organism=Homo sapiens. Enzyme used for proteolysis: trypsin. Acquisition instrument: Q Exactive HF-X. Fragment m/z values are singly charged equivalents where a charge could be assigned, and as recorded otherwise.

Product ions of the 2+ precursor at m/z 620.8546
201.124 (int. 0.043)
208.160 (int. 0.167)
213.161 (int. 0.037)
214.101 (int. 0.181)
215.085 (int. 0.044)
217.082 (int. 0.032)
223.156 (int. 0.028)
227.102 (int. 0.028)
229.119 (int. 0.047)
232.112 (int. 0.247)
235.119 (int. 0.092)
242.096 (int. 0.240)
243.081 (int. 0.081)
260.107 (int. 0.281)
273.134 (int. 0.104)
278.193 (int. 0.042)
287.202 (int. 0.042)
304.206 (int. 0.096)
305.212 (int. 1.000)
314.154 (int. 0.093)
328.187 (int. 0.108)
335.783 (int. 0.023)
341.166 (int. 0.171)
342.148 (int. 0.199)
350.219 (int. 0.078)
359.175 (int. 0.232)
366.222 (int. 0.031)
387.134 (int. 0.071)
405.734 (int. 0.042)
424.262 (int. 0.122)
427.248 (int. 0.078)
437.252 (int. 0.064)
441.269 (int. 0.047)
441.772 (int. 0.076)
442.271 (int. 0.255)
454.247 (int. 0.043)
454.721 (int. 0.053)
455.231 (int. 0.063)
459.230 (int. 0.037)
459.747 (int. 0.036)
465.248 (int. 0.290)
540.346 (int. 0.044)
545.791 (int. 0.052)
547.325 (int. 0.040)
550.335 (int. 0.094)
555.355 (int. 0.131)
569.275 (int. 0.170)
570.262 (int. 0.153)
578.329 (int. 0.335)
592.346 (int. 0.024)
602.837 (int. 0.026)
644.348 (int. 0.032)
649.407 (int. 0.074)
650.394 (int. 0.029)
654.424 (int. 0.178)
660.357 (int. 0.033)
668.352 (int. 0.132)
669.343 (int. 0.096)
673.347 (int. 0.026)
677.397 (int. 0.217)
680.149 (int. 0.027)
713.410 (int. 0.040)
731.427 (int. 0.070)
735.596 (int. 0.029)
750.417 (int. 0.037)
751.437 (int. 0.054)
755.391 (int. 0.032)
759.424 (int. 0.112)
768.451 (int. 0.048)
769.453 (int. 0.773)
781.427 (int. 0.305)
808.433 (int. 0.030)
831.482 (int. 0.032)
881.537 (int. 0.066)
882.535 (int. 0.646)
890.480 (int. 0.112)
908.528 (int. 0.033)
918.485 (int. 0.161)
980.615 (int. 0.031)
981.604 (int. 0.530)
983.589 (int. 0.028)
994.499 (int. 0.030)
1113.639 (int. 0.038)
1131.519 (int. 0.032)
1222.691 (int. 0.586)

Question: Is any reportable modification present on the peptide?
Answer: Yes. To be listed: a SILAC label on K11.

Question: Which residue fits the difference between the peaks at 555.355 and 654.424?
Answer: Gap 99.069: valine (V), residue mass 99.068.

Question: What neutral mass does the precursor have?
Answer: The expression (m/z − 1.00728) × 2 evaluates to 1239.695 Da.

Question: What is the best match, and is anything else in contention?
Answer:
- QMVIDVLHPGK(+4) - confident

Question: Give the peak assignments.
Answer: [(305.212, "y3"), (769.453, "y7"), (882.535, "y8"), (981.604, "y9"), (781.427, "b7-H2O"), (465.248, "int DVLH"), (260.107, "b2"), (442.271, "y4"), (232.112, "a2"), (242.096, "b2-H2O"), (359.175, "b3"), (342.148, "b3-NH3"), (654.424, "y6"), (341.166, "b3-H2O"), (569.275, "b5-H2O"), (208.160, "y2"), (918.485, "b8-H2O"), (570.262, "b5-NH3"), (555.355, "y5"), (424.262, "y4-H2O"), (328.187, "int VID"), (235.119, "int HP"), (243.081, "b2-NH3"), (350.219, "int VLH"), (441.772, "y8²⁺"), (455.231, "b4-NH3"), (751.437, "y7-H2O"), (545.791, "b10²⁺"), (229.119, "int ID"), (441.269, "int IDVL"), (454.247, "b4-H2O"), (201.124, "int ID-CO"), (287.202, "y3-H2O"), (213.161, "int VI"), (459.230, "int MVID"), (459.747, "b8-H2O²⁺")]